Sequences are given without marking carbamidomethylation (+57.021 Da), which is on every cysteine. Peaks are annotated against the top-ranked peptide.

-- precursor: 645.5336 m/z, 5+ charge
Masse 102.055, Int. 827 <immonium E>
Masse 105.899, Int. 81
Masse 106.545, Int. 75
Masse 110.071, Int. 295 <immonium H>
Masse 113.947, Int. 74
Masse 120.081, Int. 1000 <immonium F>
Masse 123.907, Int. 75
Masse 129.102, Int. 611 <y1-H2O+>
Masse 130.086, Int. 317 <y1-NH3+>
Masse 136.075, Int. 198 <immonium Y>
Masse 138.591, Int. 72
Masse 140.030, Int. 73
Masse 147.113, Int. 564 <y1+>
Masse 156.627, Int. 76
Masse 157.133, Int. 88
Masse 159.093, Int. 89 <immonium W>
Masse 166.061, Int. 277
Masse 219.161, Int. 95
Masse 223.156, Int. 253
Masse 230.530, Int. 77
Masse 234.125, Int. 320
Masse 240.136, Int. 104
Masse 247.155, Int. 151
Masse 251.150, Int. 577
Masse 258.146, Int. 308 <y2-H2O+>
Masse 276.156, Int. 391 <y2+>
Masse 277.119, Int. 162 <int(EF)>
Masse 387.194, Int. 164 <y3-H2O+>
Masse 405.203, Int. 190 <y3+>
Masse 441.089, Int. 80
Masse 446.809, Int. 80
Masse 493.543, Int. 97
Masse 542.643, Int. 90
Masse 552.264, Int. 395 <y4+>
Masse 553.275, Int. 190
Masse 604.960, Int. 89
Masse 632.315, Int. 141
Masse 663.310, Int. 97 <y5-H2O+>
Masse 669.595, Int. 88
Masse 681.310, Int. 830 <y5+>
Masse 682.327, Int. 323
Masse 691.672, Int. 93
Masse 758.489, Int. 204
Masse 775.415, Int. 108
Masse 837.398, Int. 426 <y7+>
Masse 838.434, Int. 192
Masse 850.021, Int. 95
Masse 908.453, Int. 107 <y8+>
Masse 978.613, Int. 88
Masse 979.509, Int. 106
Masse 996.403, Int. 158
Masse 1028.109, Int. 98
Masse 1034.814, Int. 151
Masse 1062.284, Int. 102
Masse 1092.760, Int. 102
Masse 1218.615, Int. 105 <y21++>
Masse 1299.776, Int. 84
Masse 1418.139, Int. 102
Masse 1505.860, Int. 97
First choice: [+42.0106]-LHYFNARGRMESTRWLLAAAGVEFEEK (prob. 0.90)
Matched intensity: 57%; Bonds covered: 8 of 26; Source protein: Glutathione S-transferase A1 (GSTA1, P08263); Species: Homo sapiens; Measured neutral mass: 3222.632 Da; Order taken from the database: L1-A6, R7-A19, G21-V22

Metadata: Sample source (organism): Homo sapiens. Enzyme: trypsin. Spectra were acquired by HCD fragmentation.